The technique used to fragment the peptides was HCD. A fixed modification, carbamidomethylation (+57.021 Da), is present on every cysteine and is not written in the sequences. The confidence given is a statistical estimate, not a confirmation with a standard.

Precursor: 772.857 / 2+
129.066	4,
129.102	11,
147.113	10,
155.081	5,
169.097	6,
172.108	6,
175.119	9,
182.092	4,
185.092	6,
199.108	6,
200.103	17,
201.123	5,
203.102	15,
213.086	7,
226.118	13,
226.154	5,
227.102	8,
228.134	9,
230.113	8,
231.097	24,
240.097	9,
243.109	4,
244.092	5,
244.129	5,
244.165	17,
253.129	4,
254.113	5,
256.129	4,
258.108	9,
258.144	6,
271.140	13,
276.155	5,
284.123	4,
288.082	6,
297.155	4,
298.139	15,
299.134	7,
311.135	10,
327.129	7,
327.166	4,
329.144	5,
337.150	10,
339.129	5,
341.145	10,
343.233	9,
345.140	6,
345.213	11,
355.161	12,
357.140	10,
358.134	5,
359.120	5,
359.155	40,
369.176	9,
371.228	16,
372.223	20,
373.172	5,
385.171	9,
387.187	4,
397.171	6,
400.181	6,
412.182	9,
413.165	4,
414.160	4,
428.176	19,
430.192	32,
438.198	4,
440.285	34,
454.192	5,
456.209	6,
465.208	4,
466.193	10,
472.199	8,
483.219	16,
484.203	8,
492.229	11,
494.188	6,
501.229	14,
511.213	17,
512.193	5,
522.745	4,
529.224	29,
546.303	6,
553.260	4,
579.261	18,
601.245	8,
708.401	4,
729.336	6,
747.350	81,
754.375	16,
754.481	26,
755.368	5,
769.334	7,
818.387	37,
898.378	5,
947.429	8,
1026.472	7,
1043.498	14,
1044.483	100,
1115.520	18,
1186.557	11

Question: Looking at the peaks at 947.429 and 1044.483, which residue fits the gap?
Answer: Peak-to-peak difference 97.054; matches proline (P), residue mass 97.053.

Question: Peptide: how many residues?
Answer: A total of 15 residues.

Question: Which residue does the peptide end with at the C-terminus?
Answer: K, that is, lysine.

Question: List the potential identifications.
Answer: TEQAAPQ[Deamidated]APASSEEK (very high)

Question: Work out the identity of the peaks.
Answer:
129.102 y1-H2O
147.113 y1
169.097 internal AP
172.108 internal QA-CO
199.108 internal PQ[Deamidated]-CO
200.103 internal QA
203.102 a2
213.086 b2-H2O
227.102 internal PQ[Deamidated]
230.113 internal EQ-CO
231.097 b2
240.097 internal EQ-H2O
256.129 internal PAS
258.108 internal EQ
258.144 y2-H2O
271.140 internal QAA
276.155 y2
298.139 internal APQ[Deamidated]
311.135 internal EQA-H2O
327.166 internal APAS
329.144 internal EQA
341.145 b3-H2O
359.155 b3
369.176 internal AAPQ[Deamidated]
387.187 y3-H2O
400.181 internal EQAA
412.182 b4-H2O
413.165 b4-NH3
430.192 b4
465.208 y9-H2O²⁺
472.199 internal PASSE
483.219 b5-H2O
484.203 b5-NH3
492.229 y4
501.229 b5
522.745 y10²⁺
553.260 internal PQ[Deamidated]APAS
579.261 y5
601.245 internal PASSEE
729.336 y7-H2O
747.350 y7
818.387 y8
947.429 y9
1026.472 y10-H2O
1044.483 y10
1115.520 y11
1186.557 y12